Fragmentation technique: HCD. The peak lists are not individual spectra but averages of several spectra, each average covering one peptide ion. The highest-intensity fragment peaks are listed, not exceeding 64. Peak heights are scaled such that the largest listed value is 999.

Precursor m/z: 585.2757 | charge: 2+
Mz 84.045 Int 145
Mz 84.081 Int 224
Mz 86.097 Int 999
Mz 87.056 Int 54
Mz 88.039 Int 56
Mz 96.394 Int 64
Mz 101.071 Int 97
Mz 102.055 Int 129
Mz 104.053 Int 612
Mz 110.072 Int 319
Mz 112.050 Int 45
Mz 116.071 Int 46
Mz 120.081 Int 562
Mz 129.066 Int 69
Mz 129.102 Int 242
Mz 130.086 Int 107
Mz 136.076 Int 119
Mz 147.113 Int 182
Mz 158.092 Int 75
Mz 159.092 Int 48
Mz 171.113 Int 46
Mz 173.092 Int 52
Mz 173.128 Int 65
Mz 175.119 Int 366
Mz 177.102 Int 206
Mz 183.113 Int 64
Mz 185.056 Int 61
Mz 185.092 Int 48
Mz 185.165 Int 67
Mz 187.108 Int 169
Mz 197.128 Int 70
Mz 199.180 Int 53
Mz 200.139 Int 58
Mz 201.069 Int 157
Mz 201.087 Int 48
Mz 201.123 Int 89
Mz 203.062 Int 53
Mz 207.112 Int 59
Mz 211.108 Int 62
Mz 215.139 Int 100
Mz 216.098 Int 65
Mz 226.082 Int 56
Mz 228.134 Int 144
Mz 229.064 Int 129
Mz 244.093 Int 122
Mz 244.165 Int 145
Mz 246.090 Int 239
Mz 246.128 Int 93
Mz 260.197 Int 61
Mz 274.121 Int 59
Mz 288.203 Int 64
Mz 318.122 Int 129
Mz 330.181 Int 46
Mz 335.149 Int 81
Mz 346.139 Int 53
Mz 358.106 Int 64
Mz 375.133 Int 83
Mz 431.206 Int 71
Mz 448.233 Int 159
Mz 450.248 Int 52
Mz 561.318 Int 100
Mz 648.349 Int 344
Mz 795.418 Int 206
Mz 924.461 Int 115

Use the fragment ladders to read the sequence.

The 2+ precursor at m/z 585.2757 corresponds to a neutral mass of 1168.537 Da.

y fragments, read from the C-terminus, starting with one water and one proton (19.018):
y1 175.119: +156.101 = R
y ion 335.149: +160.030 = a mass that would fit C + G
y ion 448.233: +113.084 = L/I
y ion 561.318: +113.085 = L/I
y ion 648.349: +87.031 = S
y ion 795.418: +147.069 = F
y ion 924.461: +129.043 = E
End of the y ladder to MH+: 245.08 = a mass that would fit M + N

Series: b; read from: N-terminus; start: a proton (1.007):
b2 246.090: +245.083 = a mass that would fit M + N
b3 375.133: +129.043 = E

From these steps alone: <gap 245.083>EFSLL<gap 160.030>R. Any L could be I.

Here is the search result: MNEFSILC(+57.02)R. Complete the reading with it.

The gap of 245.083 is MN, calculated 245.083.
The gap of 160.030 is C(+57.02), calculated 160.031.
Calculated mass 1168.537 Da; observed 1168.537 Da.

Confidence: 0.99
Ion assignments:
175.119  y1
335.149  y2
448.233  y3
561.318  y4
648.349  y5
795.418  y6
924.461  y7
246.090  b2
375.133  b3
158.092  y1-NH3
318.122  y2-NH3
431.206  y3-NH3
229.064  b2-NH3
358.106  b3-NH3
173.128  internal-SI-CO
183.113  internal-SI-H2O
201.123  internal-SI
216.098  internal-NE-CO
226.082  internal-NE-H2O
244.093  internal-NE
246.128  internal-LC(+57.02)-CO
274.121  internal-LC(+57.02)
84.045  immonium E-H2O
86.097  immonium L/I
87.056  immonium N
102.055  immonium E
104.053  immonium M
120.081  immonium F